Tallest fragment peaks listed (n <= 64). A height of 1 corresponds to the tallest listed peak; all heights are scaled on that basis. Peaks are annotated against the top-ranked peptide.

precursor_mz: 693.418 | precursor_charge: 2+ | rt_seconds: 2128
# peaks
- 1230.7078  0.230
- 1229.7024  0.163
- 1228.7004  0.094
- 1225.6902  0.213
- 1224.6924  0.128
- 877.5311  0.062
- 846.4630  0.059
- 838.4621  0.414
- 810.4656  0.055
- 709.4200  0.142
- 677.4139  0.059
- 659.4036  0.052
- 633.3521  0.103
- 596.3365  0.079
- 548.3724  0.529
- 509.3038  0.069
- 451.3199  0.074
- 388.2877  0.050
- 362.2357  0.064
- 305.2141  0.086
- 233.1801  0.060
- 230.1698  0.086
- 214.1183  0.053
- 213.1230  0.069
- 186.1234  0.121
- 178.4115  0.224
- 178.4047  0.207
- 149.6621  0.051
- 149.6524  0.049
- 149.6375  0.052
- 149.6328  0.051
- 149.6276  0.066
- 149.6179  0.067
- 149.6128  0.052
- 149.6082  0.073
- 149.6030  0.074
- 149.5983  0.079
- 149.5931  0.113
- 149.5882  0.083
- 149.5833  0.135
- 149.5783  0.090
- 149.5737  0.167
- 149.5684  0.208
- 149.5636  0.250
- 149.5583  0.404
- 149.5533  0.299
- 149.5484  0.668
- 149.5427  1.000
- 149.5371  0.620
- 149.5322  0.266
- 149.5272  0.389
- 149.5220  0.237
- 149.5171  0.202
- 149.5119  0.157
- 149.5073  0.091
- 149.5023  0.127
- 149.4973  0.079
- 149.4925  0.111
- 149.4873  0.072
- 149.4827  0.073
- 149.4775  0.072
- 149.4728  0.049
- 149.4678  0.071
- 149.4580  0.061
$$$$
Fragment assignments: y1 +K(+304.21) at 451.3199, y2 +P at 548.3724, y3 +E at 677.4139, y5 +SL at 877.5311, b1 +(+304.21)-G at 362.2357, b2 +F at 509.3038, b3 +S at 596.3365, b4 +L at 709.4200, b5 +E at 838.4621, y3-18 at 659.4036, a5 at 810.4656, intact tag at 305.2141
Match: (+304.21)-GFSLEPK(+304.21) (99%)
Modifications: a TMTpro tag on the N-terminus and a TMTpro tag on K7
Monoisotopic mass: 1384.8211 Da
Bond coverage: 6 of 6
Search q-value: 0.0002
From protein: Armadillo repeat-containing X-linked protein 5 (ARMCX5, Q6P1M9)
Position in protein: 304-310
Organism: Homo sapiens
Precursor neutral mass: 1384.821 Da
Stretches of unproven order: none

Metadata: Organism(s): Homo sapiens. Conditions of this sample: strain: HCT116; material: cell lysate; extract: soluble fraction after 48-58 °C heat gradient; multiplexed treatments: water control, O-acetyl-ADP-ribose, ADP-ribose, nicotinamide, NAD, AMP (1 mM each). Digestion was done with trypsin. Data were collected with HCD fragmentation on Orbitrap Fusion Lumos.